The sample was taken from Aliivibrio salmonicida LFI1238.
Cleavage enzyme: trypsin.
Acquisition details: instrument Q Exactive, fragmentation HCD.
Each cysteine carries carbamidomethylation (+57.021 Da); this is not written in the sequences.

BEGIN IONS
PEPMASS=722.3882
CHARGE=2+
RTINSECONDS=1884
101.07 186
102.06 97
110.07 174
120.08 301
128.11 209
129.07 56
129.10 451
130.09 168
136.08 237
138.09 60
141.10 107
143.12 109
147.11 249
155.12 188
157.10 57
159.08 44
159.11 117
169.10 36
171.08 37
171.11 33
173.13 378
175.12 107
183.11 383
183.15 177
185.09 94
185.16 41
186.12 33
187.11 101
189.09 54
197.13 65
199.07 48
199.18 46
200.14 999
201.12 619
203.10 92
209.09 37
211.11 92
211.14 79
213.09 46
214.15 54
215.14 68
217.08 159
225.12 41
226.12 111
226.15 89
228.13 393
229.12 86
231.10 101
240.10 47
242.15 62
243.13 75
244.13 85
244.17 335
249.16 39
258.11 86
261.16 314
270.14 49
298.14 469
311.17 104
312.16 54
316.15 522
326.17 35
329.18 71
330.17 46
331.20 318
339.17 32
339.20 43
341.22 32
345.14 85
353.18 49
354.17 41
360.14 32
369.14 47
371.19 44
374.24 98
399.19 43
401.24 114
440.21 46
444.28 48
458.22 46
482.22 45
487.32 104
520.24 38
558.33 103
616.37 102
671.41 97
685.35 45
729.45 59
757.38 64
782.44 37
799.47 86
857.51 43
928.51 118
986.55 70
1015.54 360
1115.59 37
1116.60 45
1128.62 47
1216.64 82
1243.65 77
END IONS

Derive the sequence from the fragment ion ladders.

In neutral form, the 2+ precursor at m/z 722.3882 has a mass of 1442.762 Da.

y ladder as read from the C-terminus, with water plus a proton (19.018) as the base:
y1 147.11: +128.09 = K
y2 244.17: +97.06 = P
y3 331.20: +87.03 = S
y4 444.28: +113.08 = L/I
y5 558.33: +114.05 = N
y6 671.41: +113.08 = L/I
y7 799.47: +128.06 = Q
y8 928.51: +129.04 = E
y9 1015.54: +87.03 = S
y10 1128.62: +113.08 = L/I
y11 1243.65: +115.03 = D
From the last y ion up to MH+: 200.12 = a gap consistent with L/I + S, or T + V

b series from the N-terminal end, starting value H+ (1.007):
b2 201.12: +200.11 = a gap consistent with L/I + S, or T + V
b3 316.15: +115.03 = D

Result: <200.11>DLSEQLNLSPK, incomplete where a mass is shown. L stands for leucine or isoleucine, which have the same mass.

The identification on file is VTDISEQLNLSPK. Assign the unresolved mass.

VT accounts for the 200.11 gap (calc. 200.116).
The peptide's calculated mass is 1442.762 Da.

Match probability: 0.99
Identified fragments: 101.07 (immonium Q), 102.06 (immonium E), 129.10 (y1-H2O), 130.09 (y1-NH3), 147.11 (y1), 173.13 (a2), 183.11 (b2-H2O), 201.12 (b2), 226.15 (y2-H2O), 244.17 (y2), 298.14 (b3-H2O), 312.16 (int. TDI-H2O), 316.15 (b3), 330.17 (int. TDI), 331.20 (y3), 341.22 (int. LNL), 345.14 (int. SEQ), 353.18 (int. EQL-H2O), 371.19 (int. EQL), 444.28 (y4), 458.22 (int. ISEQ), 558.33 (y5), 671.41 (y6), 782.44 (y7-NH3), 799.47 (y7), 928.51 (y8), 1015.54 (y9), 1128.62 (y10), 1243.65 (y11)